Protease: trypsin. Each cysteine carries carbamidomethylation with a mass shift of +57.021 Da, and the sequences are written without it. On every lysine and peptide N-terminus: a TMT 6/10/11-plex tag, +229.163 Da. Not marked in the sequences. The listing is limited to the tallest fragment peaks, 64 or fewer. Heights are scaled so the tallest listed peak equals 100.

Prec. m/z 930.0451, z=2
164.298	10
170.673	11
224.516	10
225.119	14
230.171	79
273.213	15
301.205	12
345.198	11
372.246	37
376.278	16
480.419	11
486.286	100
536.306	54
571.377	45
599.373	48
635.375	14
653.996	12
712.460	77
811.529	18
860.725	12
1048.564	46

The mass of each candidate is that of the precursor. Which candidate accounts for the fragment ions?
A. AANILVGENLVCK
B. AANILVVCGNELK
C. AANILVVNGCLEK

The answer is A.

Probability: 0.99
Marked peaks: 376.278 (y(1)+); 536.306 (y(2)+); 635.375 (y(3)+); 1048.564 (y(7)+); 301.205 (b(1)+); 372.246 (b(2)+); 486.286 (b(3)+); 599.373 (b(4)+); 712.460 (b(5)+); 811.529 (b(6)+); 273.213 (a(1)+); 571.377 (a(4)+); 230.171 (tag ion)